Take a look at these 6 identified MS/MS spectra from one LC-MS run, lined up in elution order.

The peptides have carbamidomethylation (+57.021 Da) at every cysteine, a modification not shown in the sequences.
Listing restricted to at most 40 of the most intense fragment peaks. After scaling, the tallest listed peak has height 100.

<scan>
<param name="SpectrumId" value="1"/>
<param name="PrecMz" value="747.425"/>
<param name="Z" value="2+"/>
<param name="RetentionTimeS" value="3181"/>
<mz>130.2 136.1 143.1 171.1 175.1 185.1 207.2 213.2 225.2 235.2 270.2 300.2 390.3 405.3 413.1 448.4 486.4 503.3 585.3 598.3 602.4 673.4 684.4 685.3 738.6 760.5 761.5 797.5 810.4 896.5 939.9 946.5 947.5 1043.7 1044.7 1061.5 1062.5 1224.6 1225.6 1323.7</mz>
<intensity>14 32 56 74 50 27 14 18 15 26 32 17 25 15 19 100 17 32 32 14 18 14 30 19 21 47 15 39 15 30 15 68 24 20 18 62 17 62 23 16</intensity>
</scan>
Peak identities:
ion	m/z
y1	175.1
y5	598.3
y8^2	448.4
b2	213.2
b3	300.2
b9	896.5
a2	185.1
b4 or y7^2	413.1
p-H2O^2	738.6
Call: VISLADAPEIPGRR
How sure: probable
Modifications: none; Share of listed intensity explained: 25%; Order not shown by the fragments: V1-I2, L4-D6, A7-E9, I10-R13

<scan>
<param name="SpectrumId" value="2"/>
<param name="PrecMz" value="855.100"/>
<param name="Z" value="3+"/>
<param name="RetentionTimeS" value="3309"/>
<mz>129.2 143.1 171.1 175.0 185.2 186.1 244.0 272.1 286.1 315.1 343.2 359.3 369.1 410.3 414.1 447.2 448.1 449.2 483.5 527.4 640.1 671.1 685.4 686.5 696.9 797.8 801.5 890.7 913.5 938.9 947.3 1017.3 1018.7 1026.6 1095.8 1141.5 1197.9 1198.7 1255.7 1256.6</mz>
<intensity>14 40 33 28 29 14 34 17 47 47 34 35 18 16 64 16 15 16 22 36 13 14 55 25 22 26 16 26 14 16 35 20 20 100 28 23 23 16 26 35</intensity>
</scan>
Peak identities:
ion	m/z
y1	175.0
y3	359.3
y5	527.4
y6^2	315.1
y7	685.4
y7^2	343.2
y9	913.5
y11	1141.5
y13	1255.7
y14^2	696.9
y16^2	797.8
y18^2	890.7
y19^2	947.3
b2	171.1
b3	286.1
b5	414.1
b8	671.1
y21-H2O^2	1017.3
a2	143.1
y7 isotope	686.5
Call: AVDAGVSAISVSNHGGNNLDGTPAAIR
How sure: secure
Modifications: none; Share of listed intensity explained: 58%; Order not shown by the fragments: A1-V2, A4-G5, V6-A8, S10-V11, S12-N13, L19-D20, P23-A24, A25-I26

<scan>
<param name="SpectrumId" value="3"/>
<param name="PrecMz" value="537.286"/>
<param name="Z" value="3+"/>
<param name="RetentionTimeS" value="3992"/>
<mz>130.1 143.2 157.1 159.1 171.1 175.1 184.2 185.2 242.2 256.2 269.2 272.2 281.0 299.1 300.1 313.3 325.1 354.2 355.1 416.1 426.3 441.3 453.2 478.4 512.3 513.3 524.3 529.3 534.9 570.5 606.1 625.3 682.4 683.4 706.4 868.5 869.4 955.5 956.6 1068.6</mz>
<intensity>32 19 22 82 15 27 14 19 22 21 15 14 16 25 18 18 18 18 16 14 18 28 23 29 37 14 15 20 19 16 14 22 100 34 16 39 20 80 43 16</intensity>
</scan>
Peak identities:
ion	m/z
y1	175.1
y3	441.3
y4	512.3
y5	625.3
y6	682.4
y7	868.5
y8	955.5
y8^2	478.4
y9	1068.6
y9^2	534.9
y10^2	570.5
y11^2	606.1
y1-H2O	157.1
b4-H2O	269.2
b6-H2O	453.2
b7-H2O	524.3
y5^2 or y8-H2O^3	313.3
imm W	159.1
y4 isotope	513.3
y6 isotope	683.4
y7 isotope	869.4
y8 isotope	956.6
Call: AGTGLAAISWGLAHER
How sure: secure
Modifications: none; Share of listed intensity explained: 68%; Protein's organism: Mycolicibacterium smegmatis; Order not shown by the fragments: A1-L5, H14-E15

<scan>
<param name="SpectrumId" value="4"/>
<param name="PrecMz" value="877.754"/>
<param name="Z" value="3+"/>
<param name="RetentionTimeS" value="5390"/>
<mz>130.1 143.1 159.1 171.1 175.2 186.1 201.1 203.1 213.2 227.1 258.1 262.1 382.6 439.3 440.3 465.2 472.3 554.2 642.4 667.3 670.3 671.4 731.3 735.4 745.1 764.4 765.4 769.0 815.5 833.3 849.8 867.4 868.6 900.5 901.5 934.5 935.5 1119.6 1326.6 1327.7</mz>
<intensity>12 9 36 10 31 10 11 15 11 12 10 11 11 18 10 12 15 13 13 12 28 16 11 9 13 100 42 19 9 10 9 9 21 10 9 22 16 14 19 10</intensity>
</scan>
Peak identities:
ion	m/z
y1	175.2
y3	439.3
y4	554.2
y5	667.3
y6	764.4
y8	934.5
y10	1119.6
y15^2	868.6
b2	258.1
b5	670.3
b11	1326.6
b14^2	849.8
imm W	159.1
b5 isotope	671.4
y6 isotope	765.4
y8 isotope	935.5
b11 isotope	1327.7
Call: TRWPEPETVDDWGQGIPLDYTR
How sure: secure
Modifications: none; Share of listed intensity explained: 61%; Protein's organism: Mycolicibacterium smegmatis; Order not shown by the fragments: T1-R2, W3-E5, P6-E7, T8-D11, G13-Q14, G15-I16, Y20-T21

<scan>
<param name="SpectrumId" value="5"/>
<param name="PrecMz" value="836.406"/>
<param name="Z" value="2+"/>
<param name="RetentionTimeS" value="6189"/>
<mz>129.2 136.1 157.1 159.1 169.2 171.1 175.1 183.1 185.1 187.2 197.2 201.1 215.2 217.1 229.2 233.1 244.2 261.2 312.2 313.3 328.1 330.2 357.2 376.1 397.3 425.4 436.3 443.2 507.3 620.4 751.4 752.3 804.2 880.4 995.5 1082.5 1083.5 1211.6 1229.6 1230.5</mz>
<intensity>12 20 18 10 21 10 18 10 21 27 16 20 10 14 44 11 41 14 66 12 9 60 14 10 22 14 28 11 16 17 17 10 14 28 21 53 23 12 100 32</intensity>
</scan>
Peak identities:
ion	m/z
y1	175.1
y4	436.3
y5	507.3
y6	620.4
y7	751.4
y7^2	376.1
y8	880.4
y9	995.5
y10	1082.5
y11	1229.6
b2	229.2
b3	330.2
b4	443.2
y1-H2O	157.1
y11-H2O	1211.6
b3-H2O	312.2
b4-H2O	425.4
a2	201.1
y7 isotope	752.3
y10 isotope	1083.5
y11 isotope	1230.5
Call: LDTIFSDEMLAGGFR
How sure: secure
Modifications: none; Share of listed intensity explained: 67%; Protein's organism: Mycolicibacterium smegmatis; Order not shown by the fragments: L1-D2, G12-F14

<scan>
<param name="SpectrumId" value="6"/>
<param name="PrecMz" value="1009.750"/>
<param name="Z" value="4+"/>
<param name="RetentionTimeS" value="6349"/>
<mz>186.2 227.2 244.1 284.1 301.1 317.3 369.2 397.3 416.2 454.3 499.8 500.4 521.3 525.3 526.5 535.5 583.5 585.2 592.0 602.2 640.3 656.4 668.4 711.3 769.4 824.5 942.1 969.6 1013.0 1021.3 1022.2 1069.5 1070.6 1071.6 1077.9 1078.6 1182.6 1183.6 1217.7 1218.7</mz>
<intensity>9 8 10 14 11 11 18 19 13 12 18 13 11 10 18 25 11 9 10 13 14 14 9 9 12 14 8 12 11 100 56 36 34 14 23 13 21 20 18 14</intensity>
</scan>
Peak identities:
ion	m/z
y3	317.3
y4	454.3
y5	585.2
y6	656.4
y9	969.6
y10	1070.6
y11	1217.7
y19^2	1021.3
y20^2	1077.9
b5	521.3
b6	668.4
b9^2	499.8
b10	1069.5
b10^2	535.5
b11	1182.6
b11^2	592.0
b18^2	942.1
a2	186.2
a6	640.3
y7 or b7	769.4
y10 isotope	1071.6
y11 isotope	1218.7
Call: NVGHLM[+15.9949]TNDAIVDADGNEIPEGIQDALFTSLIAMHGLK
How sure: probable
Modifications: oxidation on M6; Share of listed intensity explained: 61%; Protein's organism: Mycolicibacterium smegmatis; Order not shown by the fragments: N1-L5, T7-D9, V12-E18, P20-L27, S30-I32, G36-K38

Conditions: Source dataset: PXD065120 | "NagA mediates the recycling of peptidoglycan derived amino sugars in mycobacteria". Sample organism: Mycolicibacterium smegmatis. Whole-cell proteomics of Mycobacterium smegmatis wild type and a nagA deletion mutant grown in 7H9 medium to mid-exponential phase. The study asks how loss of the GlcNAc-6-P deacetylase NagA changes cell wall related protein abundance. Experimental condition: material: whole cells; medium: Middlebrook 7H9; time: mid-exponential phase (OD600 0.8); genotype: wild type. Proteolysis: trypsin. The peptides were measured on Orbitrap Fusion. Fragment tolerance: 0.5 m/z.